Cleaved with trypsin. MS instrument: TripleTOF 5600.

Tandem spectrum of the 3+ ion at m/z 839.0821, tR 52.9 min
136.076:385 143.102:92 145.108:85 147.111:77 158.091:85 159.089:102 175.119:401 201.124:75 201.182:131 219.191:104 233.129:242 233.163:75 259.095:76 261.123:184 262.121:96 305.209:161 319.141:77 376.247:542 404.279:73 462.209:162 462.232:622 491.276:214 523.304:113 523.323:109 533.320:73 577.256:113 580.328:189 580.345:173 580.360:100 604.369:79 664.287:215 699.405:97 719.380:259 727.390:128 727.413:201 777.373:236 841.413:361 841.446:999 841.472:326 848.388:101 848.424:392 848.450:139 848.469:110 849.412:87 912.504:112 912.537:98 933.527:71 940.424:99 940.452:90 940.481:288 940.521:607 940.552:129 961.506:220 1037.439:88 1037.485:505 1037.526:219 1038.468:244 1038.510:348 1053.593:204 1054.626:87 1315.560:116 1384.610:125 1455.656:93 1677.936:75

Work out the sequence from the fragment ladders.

Precursor m/z = 839.0821, charge = 3+, neutral mass = 2514.224 Da.

y series, read from the C-terminus, starting from water plus a proton (19.018):
y1 175.119: +156.101 = R
y(n) 462.232: +287.113 = a gap that fits T + W (order open)
y(n) 577.256: +115.024 = D
y(n) 664.287: +87.031 = S
y(n) 777.373: +113.086 = L/I
y(n) 940.424: +163.051 = Y
y(n) 1037.485: +97.061 = P
y(n) 1315.560: +278.075 = a gap that fits D + Y, or M + M(+15.99) (order open)
From the last y ion up to MH+: 1199.67 = a gap, not read here

b ions read from the N-terminal end; the starting point is a proton (1.007):
b1 376.247: +375.240 = A with the terminal +304.21
b2 523.323: +147.076 = F
b3 580.345: +57.022 = G
b4 727.413: +147.068 = F
b5 841.446: +114.033 = N
b6 940.521: +99.075 = V
b7 1053.593: +113.072 = L/I

Joining the ladders at b 1053.593 and y 1315.560: 147.09 = F

From these steps alone: (+304.21)-AFGFNVLF[278.075 Da]PYLSD[287.113 Da]R. Mass does not tell L from I, so L stands for either.

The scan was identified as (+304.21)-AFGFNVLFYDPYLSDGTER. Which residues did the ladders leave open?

YD weighs 278.090, for the gap of 278.075.
GTE weighs 287.112, for the gap of 287.113.
Total: 2514.237 Da calculated, 2514.224 Da from the precursor.

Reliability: 99%
Peak annotations: 175.119 y1 +R, 462.232 y4 +GTE, 577.256 y5 +D, 664.287 y6 +S, 777.373 y7 +L, 940.424 y8 +Y, 1037.485 y9 +P, 1315.560 y11 +YD, 376.247 b1 +(+304.21)-A, 523.323 b2 +F, 580.345 b3 +G, 727.413 b4 +F, 841.446 b5 +N, 940.521 b6 +V, 1053.593 b7 +L, 158.091 y1-NH3, 462.209 y8-NH3++, 201.124 internal-LS, 233.129 internal-PY-CO, 261.123 internal-PY, 319.141 internal-GFN, 136.076 Imm-Y, 305.209 intact tag